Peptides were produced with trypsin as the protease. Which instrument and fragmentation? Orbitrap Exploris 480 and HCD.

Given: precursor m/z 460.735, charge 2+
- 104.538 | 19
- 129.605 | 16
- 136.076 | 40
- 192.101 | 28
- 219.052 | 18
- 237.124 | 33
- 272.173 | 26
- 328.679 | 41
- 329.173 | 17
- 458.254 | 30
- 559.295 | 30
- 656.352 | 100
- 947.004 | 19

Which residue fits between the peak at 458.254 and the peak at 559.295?
The spacing of 101.041 matches threonine (T), whose residue mass is 101.048.

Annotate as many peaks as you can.
y5 (656.352); y5²⁺ (328.679); immonium Y (136.076); a2 (237.124); y4 (559.295); y3 (458.254); y2 (272.173)

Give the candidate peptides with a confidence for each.
YTPTWPR
Probability: 99%
Not ruled out: none

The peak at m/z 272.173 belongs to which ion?
The identity of the m/z 272.173 peak is y2: the last 2 residues (PR), charge 1+.

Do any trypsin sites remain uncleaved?
The peptide contains none.

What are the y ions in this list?
y2, y3, y4 and y5.